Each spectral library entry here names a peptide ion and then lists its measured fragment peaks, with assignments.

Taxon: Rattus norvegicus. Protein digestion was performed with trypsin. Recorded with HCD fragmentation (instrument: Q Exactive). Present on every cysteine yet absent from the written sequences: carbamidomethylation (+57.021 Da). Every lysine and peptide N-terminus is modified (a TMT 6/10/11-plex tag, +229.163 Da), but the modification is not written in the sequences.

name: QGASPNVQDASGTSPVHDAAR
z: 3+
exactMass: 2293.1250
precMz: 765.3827
msms:
  101.071: 0.10  # Imm-Q
  110.072: 0.13  # Imm-H
  116.071: 0.02
  136.061: 0.01
  157.097: 0.02  # internal SP-CO
  158.092: 0.02  # y1-NH3
  159.076: 0.02  # internal AS
  167.081: 0.02  # internal SP-H2O
  169.133: 0.04
  175.119: 0.15  # y1
  184.108: 0.04  # internal PN-CO
  185.092: 0.06  # internal SP
  199.071: 0.02
  200.102: 0.02
  212.103: 0.28  # internal PN
  226.082: 0.02
  227.066: 0.02
  228.097: 0.05
  228.134: 0.01  # internal VQ
  230.159: 0.01
  230.169: 0.08  # intact tag
  244.093: 0.11  # internal QD
  253.093: 0.04  # internal HD
  266.149: 0.07
  274.102: 0.01  # internal DAS
  278.158: 0.01
  285.143: 0.05  # y5++
  287.163: 0.03
  311.171: 0.08  # internal PNV
  315.129: 0.08  # internal QDA
  317.193: 0.35  # y3
  326.685: 0.02
  334.677: 0.02  # y6++
  343.160: 0.05  # internal VQD
  358.229: 0.10  # b1
  370.200: 0.01
  383.202: 0.06  # y7++
  383.706: 0.11
  392.710: 0.05
  400.027: 0.02
  400.054: 0.02
  400.235: 0.02
  400.295: 0.08
  400.325: 0.05
  400.364: 0.03
  400.580: 0.02
  415.250: 0.08  # b2
  420.235: 0.02
  422.201: 0.02
  426.718: 0.03  # y8++
  428.246: 0.01
  432.219: 0.12  # y4
  442.245: 0.09
  449.213: 0.02  # internal PVHD
  458.290: 0.06  # a3
  486.287: 0.27  # b3
  509.243: 0.01
  520.251: 0.01  # internal PVHDA
  537.229: 0.06
  545.325: 0.08  # a4
  552.251: 0.03  # y5-NH3
  554.257: 0.02  # internal PNVQD
  555.271: 0.03
  555.309: 0.18  # b4-H2O
  569.278: 0.15  # y5
  572.317: 0.02
  573.319: 1.00  # b4
  573.360: 0.02
  574.280: 0.02
  590.789: 0.02
  591.289: 0.02  # internal PVHDAA
  668.345: 0.05  # y6
  670.372: 0.02  # b5
  687.341: 0.02
  748.375: 0.02  # y7-NH3
  756.415: 0.06  # a6
  784.341: 0.02
  784.414: 0.79  # b6
  852.436: 0.15  # y8
  855.487: 0.11  # a7
  883.483: 0.22  # b7
  953.478: 0.08  # y9
  992.484: 0.02  # y10-H2O
  1010.500: 0.22  # y10
  1012.543: 0.02
  1079.521: 0.02  # y11-H2O
  1097.532: 0.19  # y11
  1098.534: 0.22  # y11 M+1
  1126.560: 0.06  # b9
  1150.552: 0.02  # y12-H2O
  1168.570: 0.13  # y12
  1169.570: 0.19
  1198.606: 0.02
  1266.584: 0.02
  1283.592: 0.12  # y13
  1284.603: 0.21
  1394.625: 0.06  # y14-NH3
  1411.648: 0.04  # y14
  1412.646: 0.07
  1807.906: 0.01
How sure: 0.99

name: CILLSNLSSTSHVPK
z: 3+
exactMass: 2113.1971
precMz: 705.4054
msms:
  104.265: 0.01
  108.416: 0.02
  110.071: 0.23  # Imm-H
  111.778: 0.02
  112.112: 0.02
  119.807: 0.02
  124.767: 0.02
  140.938: 0.02
  167.306: 0.03
  168.760: 0.02
  172.557: 0.03
  178.223: 0.24
  178.233: 0.35
  185.053: 0.02
  203.697: 0.02
  209.140: 0.04
  215.629: 0.03
  230.170: 0.18  # intact tag
  278.519: 0.03
  319.210: 0.04
  376.275: 0.22  # y1
  390.199: 0.05  # b1
  399.744: 0.03
  473.327: 1.00  # y2
  503.284: 0.10  # b2
  522.309: 0.05
  571.775: 0.03
  572.396: 0.18  # y3
  616.369: 0.18  # b3
  672.397: 0.03
  673.011: 0.03
  729.453: 0.11  # b4
  762.900: 0.03  # b12-H2O++
  788.069: 0.03
  796.677: 0.03
  816.487: 0.04  # b5
  870.128: 0.03
  930.527: 0.17  # b6
  963.774: 0.04
  1043.604: 0.04  # b7
  1089.527: 0.03
  1130.636: 0.10  # b8
  1173.344: 0.03
  1228.036: 0.03
  1257.524: 0.03
  1294.999: 0.03
  1387.734: 0.05  # b11-H2O
  1405.759: 0.04  # b11
How sure: 0.99

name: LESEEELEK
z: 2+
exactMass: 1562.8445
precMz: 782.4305
msms:
  102.055: 0.02  # Imm-E
  120.081: 0.02
  155.126: 0.02
  156.123: 0.02
  156.298: 0.01
  156.632: 0.01
  173.150: 0.09
  175.119: 0.04
  175.156: 0.04
  186.153: 0.05
  188.159: 0.05
  229.167: 0.02
  230.170: 1.00  # intact tag
  259.092: 0.01  # internal EE
  315.259: 0.19  # a1
  343.254: 0.29  # b1
  344.213: 0.02
  376.275: 0.38  # y1
  415.287: 0.03
  443.281: 0.02
  444.301: 0.07  # a2
  457.157: 0.01
  472.297: 0.27  # b2
  505.318: 0.17  # y2
  531.335: 0.03  # a3
  550.299: 0.02
  559.329: 0.07  # b3
  593.304: 0.02
  610.330: 0.05
  618.402: 0.18  # y3
  660.375: 0.06  # a4
  688.371: 0.15  # b4
  706.407: 0.01
  726.424: 0.03
  729.434: 0.03  # y4-H2O
  747.443: 0.10  # y4
  750.411: 0.34
  759.428: 0.02
  767.426: 0.02
  773.423: 0.13  # p-H2O++
  789.419: 0.06  # a5
  791.425: 0.06
  817.413: 0.18  # b5
  858.477: 0.02  # y5-H2O
  862.499: 0.05
  876.486: 0.10  # y5
  890.494: 0.09
  918.460: 0.08  # a6
  946.456: 0.34  # b6
  956.512: 0.02
  987.517: 0.01  # y6-H2O
  1005.527: 0.06  # y6
  1027.547: 0.02
  1031.545: 0.03  # a7
  1057.548: 0.01
  1059.539: 0.17  # b7
  1092.560: 0.19  # y7
  1160.590: 0.02  # a8
  1188.583: 0.19  # b8
  1203.599: 0.05  # y8-H2O
  1205.610: 0.01
  1206.593: 0.08
  1221.604: 0.18  # y8
  1316.675: 0.01
  1334.690: 0.11
  1341.685: 0.02
  1342.686: 0.03
  1344.699: 0.04
  1388.706: 0.03
  1389.707: 0.05
  1391.714: 0.08
  1405.724: 0.08
  1406.725: 0.33
  1408.733: 0.32
  1409.734: 0.35
How sure: 0.99

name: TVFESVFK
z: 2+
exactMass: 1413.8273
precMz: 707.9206
msms:
  109.503: 0.02
  110.072: 0.25
  120.081: 0.11  # Imm-F
  140.075: 0.01
  147.113: 0.01
  173.150: 0.09
  175.119: 0.02
  175.156: 0.07
  176.160: 0.10
  186.133: 0.01
  186.153: 0.05
  188.160: 0.06
  219.149: 0.02  # internal VF-CO
  229.166: 0.04
  230.170: 1.00  # intact tag
  238.777: 0.02
  238.788: 0.02
  247.144: 0.02  # internal VF
  259.197: 0.01
  277.118: 0.01  # internal FE
  287.191: 0.10
  301.207: 0.01
  303.223: 0.17  # a1
  310.754: 0.01
  313.208: 0.07
  313.244: 0.02
  316.027: 0.01
  330.234: 0.01
  331.218: 0.62  # b1
  341.673: 0.01
  346.141: 0.02
  346.208: 0.01
  358.265: 0.01  # y1-H2O
  366.221: 0.01
  368.230: 0.02
  369.225: 0.01
  372.246: 0.04
  376.275: 0.48  # y1
  377.715: 0.04
  386.260: 0.01
  391.712: 0.08
  399.576: 0.02
  399.626: 0.04
  399.654: 0.05
  399.678: 0.04
  399.902: 0.01
  399.934: 0.02
  402.176: 0.01
  402.291: 0.20  # a2
  412.276: 0.07  # b2-H2O
  429.303: 0.01
  430.286: 0.33  # b2
  445.208: 0.02
  447.314: 0.02
  463.220: 0.02  # internal VFES
  465.247: 0.02
  465.289: 0.01
  485.327: 0.05
  523.344: 0.44  # y2
  531.267: 0.02
  549.360: 0.07  # a3
  561.356: 0.03
  567.598: 0.01
  577.355: 0.23  # b3
  617.363: 0.06
  622.412: 0.15  # y3
  645.359: 0.10
  656.386: 0.02
  659.317: 0.02
  674.438: 0.02
  678.403: 0.11
  685.906: 0.07
  691.430: 0.01  # y4-H2O
  698.915: 0.10  # p-H2O++
  765.434: 0.06  # a5
  775.420: 0.08  # b5-H2O
  793.428: 0.33  # b5
  805.484: 0.03
  820.475: 0.02  # y5-H2O
  838.487: 0.17  # y5
  864.502: 0.10  # a6
  874.484: 0.11  # b6-H2O
  889.469: 0.01
  892.497: 0.20  # b6
  985.554: 0.30  # y6
  1011.570: 0.04  # a7
  1028.550: 0.01
  1039.564: 0.08  # b7
  1057.575: 0.05
  1070.122: 0.01
  1084.622: 0.14  # y7
  1185.667: 0.10
  1215.674: 0.01
  1238.692: 0.01
  1241.694: 0.01
  1242.700: 0.05
  1256.707: 0.13
  1257.708: 0.33
  1259.715: 0.31
  1269.257: 0.01
How sure: 0.99

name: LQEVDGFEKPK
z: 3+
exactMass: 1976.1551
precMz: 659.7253
msms:
  102.079: 0.02
  110.071: 0.14
  114.678: 0.03
  117.377: 0.03
  120.080: 0.05  # Imm-F
  151.844: 0.03
  173.149: 0.05
  175.118: 0.06
  175.771: 0.04
  178.221: 0.17
  178.231: 0.92
  229.166: 0.05
  230.170: 1.00  # intact tag
  234.802: 0.04
  254.688: 0.04
  315.259: 0.16  # a1
  338.102: 0.04
  343.253: 0.24  # b1
  368.420: 0.04
  376.274: 0.23  # y1
  396.576: 0.04
  415.797: 0.13  # y3++
  471.311: 0.08  # b2
  473.328: 0.56  # y2
  498.505: 0.04
  498.590: 0.04
  536.771: 0.05
  582.360: 0.53  # y6++
  588.358: 0.06
  600.355: 0.17  # b3
  606.344: 0.04
  639.876: 0.07  # y7++
  689.411: 0.09  # y8++
  691.388: 0.06
  699.426: 0.05  # b4
  752.924: 0.07  # b9++
  753.423: 0.08  # b9++ M+1
  777.833: 0.05
  814.448: 0.32  # b5
  817.961: 0.18  # y10++
  874.497: 0.23
  902.009: 0.08
  910.022: 0.21
  910.522: 0.35
  911.024: 0.52
  912.023: 0.92
  1009.596: 0.07
  1018.523: 0.05
  1147.579: 0.16  # b8
  1160.654: 0.08
  1163.673: 0.05
  1347.716: 0.06
How sure: 0.99